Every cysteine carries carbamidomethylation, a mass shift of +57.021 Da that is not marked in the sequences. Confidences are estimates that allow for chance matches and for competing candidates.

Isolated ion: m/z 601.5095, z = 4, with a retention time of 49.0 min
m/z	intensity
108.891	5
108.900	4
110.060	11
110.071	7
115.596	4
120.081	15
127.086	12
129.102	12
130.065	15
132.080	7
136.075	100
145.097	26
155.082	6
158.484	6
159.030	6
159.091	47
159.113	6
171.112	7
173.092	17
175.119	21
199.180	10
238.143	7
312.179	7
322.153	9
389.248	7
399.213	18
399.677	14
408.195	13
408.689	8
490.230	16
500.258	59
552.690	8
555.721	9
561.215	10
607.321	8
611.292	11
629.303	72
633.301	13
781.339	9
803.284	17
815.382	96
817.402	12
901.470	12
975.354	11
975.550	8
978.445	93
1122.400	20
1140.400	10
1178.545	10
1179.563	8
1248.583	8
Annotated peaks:
y1 +R 175.119
y2 +H 312.179
y3 +S 399.213
y4 +T 500.258
y5 +E 629.303
y6 +W 815.382
y6++ 408.195
y7 +Y 978.445
y10++ +SSI 633.301
b2 +AT 173.092
y5-H2O 611.292
y6-NH3++ 399.677
b2-H2O 155.082
a2 145.097
imm(H) 110.071
imm(Y) 136.075
imm(W) 159.091
Likeliest peptide: ATSMDHGM(+15.99)QYSSIYWETSHR 50%; else ATSM(+15.99)DHGMQYSSIYWETSHR 50%
The fragments leave the site open.
Protein: Uncharacterized protein (TGME49_218940, S8G8Q0); Protein's organism: Toxoplasma gondii; Neutral mass: 2402.009 Da

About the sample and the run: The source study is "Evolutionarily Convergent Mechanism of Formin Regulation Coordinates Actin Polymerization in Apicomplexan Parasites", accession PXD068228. The sample was obtained from Toxoplasma gondii ME49. Recorded for this sample: strain: ME49; extract: in-gel tryptic digest. Proteins were proteolysed with trypsin. Note that the instrument was Orbitrap Eclipse.